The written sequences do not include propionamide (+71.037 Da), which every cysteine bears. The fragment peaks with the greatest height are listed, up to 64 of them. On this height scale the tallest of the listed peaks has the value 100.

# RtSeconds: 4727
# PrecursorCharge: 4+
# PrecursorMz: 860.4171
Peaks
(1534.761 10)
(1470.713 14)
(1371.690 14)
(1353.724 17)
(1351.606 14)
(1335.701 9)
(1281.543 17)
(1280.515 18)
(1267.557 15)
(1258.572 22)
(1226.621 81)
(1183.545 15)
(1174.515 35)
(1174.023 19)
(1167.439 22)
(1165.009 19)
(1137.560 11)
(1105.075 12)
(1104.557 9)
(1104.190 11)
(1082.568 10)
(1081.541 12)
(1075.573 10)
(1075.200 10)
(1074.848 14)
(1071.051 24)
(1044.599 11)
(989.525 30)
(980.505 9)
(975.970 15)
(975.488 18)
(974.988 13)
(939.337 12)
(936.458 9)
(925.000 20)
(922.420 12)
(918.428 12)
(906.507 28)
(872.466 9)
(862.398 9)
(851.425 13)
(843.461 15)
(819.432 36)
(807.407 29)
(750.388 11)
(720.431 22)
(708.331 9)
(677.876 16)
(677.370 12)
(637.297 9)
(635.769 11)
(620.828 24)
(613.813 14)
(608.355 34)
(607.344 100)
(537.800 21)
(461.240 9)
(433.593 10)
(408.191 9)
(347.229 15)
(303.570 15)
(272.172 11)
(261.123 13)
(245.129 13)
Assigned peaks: y3 (347.229), y5 (607.344), y6 (720.431), y7 (906.507), y9^2+ (537.800), y15^2+ (843.461), y16^2+ (925.000), y17^2+ (989.525), y18^2+ (1071.051), y29^3+ (1074.848), y17-H2O^2+ (980.505), b12-H2O (1167.439), b13-H2O (1280.515), b22-H2O^2+ (1174.023), b22-NH3^2+ (1174.515), b24-NH3^2+ (1258.572), b25-NH3^2+ (1351.606), int PYLS (461.240)
Putative peptide: ESGSSWHGGQDGLYEYLRPSGTPAWIPYLSK (0.90)
Molecular formula: C157H224N40O48; Theoretical neutral mass: 3437.6317 Da; Precursor error: +2.2 ppm; Matched intensity: 38%; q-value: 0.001; Protein's organism: Bos taurus; Observed mass: 3437.639 Da; Order taken from the database: E1-S2, G3-L13, L17-T22, P23-A24, P27-Y28, L29-K31

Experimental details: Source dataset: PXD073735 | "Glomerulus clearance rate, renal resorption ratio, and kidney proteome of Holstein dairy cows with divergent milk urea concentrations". In terms of species, the sample is from Bos taurus. Protein cleavage by trypsin. The data come from Q Exactive HF.